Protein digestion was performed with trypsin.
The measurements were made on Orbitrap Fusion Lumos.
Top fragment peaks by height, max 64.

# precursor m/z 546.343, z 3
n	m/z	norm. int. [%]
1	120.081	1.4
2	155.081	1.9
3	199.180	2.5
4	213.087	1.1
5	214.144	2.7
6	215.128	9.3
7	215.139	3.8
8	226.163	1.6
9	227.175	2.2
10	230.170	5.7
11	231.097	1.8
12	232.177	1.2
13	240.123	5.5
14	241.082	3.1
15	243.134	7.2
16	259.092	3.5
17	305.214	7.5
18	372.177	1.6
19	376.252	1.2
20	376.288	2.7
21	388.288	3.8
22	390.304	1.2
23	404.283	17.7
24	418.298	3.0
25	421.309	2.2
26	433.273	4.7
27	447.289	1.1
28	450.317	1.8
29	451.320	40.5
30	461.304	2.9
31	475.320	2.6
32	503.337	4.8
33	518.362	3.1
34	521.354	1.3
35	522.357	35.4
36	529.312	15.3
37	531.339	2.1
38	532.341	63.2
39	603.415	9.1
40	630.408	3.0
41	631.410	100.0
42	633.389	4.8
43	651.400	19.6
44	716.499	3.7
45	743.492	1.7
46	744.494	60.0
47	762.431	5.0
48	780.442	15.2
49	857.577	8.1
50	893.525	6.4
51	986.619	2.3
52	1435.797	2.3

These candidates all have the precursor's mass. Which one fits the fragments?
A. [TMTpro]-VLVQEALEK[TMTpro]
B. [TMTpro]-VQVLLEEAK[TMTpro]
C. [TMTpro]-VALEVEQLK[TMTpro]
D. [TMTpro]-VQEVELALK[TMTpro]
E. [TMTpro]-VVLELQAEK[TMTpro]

(B)
b and y ion matches: 5 for A, 12 for B, 4 for C, 4 for D and 5 for E.

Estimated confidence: high, 99%
Peak assignments: 631.410 -> b3 | 532.341 -> b2 | 744.494 -> b4 | 451.320 -> y1 | 522.357 -> y2 | 651.400 -> y3 | 404.283 -> b1 | 780.442 -> y4 | 603.415 -> a3 | 857.577 -> b5 | 305.214 -> cleaved tag | 243.134 -> internal LE | 893.525 -> y5 | 762.431 -> y4-18 | 633.389 -> y3-18 | 215.139 -> internal LE-28 | 716.499 -> a4 | 259.092 -> internal EE | 241.082 -> internal EE-18 | 376.288 -> a1 | 199.180 -> internal LL-28 | 986.619 -> b6 | 227.175 -> internal LL | 231.097 -> internal EE-28 | 226.163 -> y1^2+ | 372.177 -> internal LEE